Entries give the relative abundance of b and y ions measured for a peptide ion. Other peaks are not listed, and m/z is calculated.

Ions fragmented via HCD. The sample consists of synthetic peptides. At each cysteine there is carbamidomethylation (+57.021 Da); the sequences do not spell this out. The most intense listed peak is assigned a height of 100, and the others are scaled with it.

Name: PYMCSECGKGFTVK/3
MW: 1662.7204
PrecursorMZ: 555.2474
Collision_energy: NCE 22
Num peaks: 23
147.1128 8 y1
246.1812 1 y2
261.1234 26 b2
347.2289 1 y3
368.7213 1 y7++
392.1638 5 b3
448.7366 7 y8++
513.2579 2 y9++
551.3188 5 y5
552.1945 2 b4
556.7739 8 y10++
636.7892 24 y11++
639.2265 1 b5
679.4138 1 y6
702.3094 100 y12++
709.7805 2 b12++
736.4352 3 y7
759.3147 3 b13++
768.2691 3 b6
783.8411 49 y13++
896.4658 2 y8
928.2997 1 b7
1112.5405 2 y10

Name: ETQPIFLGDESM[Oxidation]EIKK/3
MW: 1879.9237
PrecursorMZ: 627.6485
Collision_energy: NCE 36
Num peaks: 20
147.1128 37 y1
231.0975 4 b2
275.2078 35 y2
359.1561 5 b3
388.2918 13 y3
498.2393 6 y8++
517.3344 6 y4
526.7501 27 y9++
583.2921 26 y10++
656.8263 28 y11++
664.3698 4 y5
713.3683 4 y12++
751.4019 21 y6
761.8947 11 y13++
880.4445 20 y7
995.4714 18 y8
1052.4928 100 y9
1165.5769 38 y10
1312.6454 34 y11
1425.7294 4 y12

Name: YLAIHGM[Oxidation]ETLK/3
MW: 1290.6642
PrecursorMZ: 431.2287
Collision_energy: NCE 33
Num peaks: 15
147.1128 35 y1
260.1969 8 y2
277.1547 12 b2
348.1918 2 b3
361.2445 7 y3
416.2051 100 y7++
472.7471 19 y8++
490.2871 3 y4
508.2657 26 y9++
564.8077 16 y10++
637.3225 4 y5
694.3440 41 y6
831.4029 25 y7
931.4342 1 b8
944.4870 3 y8